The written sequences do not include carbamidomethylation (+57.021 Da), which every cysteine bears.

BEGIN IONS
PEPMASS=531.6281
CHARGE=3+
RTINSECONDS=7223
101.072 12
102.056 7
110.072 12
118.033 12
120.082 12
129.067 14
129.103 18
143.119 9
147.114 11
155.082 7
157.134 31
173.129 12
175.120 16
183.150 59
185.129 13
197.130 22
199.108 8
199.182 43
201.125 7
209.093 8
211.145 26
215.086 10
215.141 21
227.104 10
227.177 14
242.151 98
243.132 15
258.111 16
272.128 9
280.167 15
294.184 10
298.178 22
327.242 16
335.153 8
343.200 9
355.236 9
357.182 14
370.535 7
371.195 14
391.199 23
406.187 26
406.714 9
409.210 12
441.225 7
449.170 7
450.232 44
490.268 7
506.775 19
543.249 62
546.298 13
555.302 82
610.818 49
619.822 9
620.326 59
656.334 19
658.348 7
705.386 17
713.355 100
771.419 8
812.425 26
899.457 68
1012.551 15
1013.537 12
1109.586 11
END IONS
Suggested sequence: GALIEPLSVGIHACR
Reliability: almost certain
PTMs: only the fixed ones
Formula: C69H117N21O20S
Precursor error: +7.5 ppm
Share of listed intensity explained: 75%
Bond coverage: 13 of 14
Protein: Sorbitol dehydrogenase (SORD, Q00796)
Location: 152-166
Residues the ladder does not order: G1-A2
Fragment annotation: 175.120 y1; 335.153 y2; 406.187 y3; 543.249 y4; 272.128 y4++; 656.334 y5; 713.355 y6; 357.182 y6++; 812.425 y7; 406.714 y7++; 899.457 y8; 450.232 y8++; 1012.551 y9; 506.775 y9++; 1109.586 y10; 555.302 y10++; 619.822 y11++; 129.067 b2; 242.151 b3; 355.236 b4; 441.225 y8-H2O++; 546.298 y10-H2O++; 610.818 y11-H2O++; 101.072 a2; 327.242 a4; 157.134 int. AL-CO; 173.129 int. LS-CO; 183.150 int. PL-CO; 185.129 int. AL; 199.108 int. EP-CO; 199.182 int. LI-CO; 201.125 int. LS; 209.093 int. EP-H2O; 211.145 int. PL; 227.104 int. EP; 227.177 int. LI; 280.167 int. PLS-H2O; 298.178 int. PLS; 102.056 immonium E; 110.072 immonium H

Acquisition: Source organism: Homo sapiens. Sample details: method: Q Exactive, LC-MS/MS. Fragmentation technique: HCD.